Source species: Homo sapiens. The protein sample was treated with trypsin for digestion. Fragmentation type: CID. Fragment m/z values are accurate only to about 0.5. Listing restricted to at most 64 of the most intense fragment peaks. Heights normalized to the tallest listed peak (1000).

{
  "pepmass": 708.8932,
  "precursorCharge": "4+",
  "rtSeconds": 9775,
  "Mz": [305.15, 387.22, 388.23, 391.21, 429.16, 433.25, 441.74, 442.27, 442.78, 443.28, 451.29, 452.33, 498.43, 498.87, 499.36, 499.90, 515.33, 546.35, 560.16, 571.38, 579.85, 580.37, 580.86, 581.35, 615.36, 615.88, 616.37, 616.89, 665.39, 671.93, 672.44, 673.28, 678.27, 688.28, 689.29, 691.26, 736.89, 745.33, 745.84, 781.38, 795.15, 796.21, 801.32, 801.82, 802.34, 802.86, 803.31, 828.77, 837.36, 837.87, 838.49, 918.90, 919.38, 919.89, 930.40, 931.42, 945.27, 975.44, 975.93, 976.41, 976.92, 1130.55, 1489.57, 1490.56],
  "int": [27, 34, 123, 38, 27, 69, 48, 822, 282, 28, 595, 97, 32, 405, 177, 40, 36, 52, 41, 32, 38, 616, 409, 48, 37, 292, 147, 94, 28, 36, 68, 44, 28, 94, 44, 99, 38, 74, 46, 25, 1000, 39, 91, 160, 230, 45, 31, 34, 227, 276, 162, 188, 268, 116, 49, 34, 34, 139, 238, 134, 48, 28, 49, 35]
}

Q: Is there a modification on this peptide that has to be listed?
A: Yes: a TMTpro tag on K18 and a TMTpro tag on K19.

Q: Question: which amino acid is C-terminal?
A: Lysine, symbol K.

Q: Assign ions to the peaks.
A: y1 = 451.29, y2^2+ = 442.27, y3^2+ = 498.87, y4^2+ = 580.37, y5^2+ = 615.88, b4 = 429.16, b5 = 560.16, b6 = 688.28, b7 = 801.32, b8 = 930.40, b10 = 1130.55, b11^2+ = 616.37, b13 = 1489.57, b13^2+ = 745.33, b15^2+ = 837.87, b16^2+ = 919.38, b17^2+ = 975.93, y1-18 = 433.25, b14^2+ or y8^2+ = 801.82, y1 isotope = 452.33, b6 isotope = 689.29, b8 isotope = 931.42, b13 isotope = 1490.56

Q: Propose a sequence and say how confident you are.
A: ADLEMQIESLTEELAYLK[TMTpro]K[TMTpro]
ID confidence: 99%

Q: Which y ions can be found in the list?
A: y1, y2, y3, y4 and y5.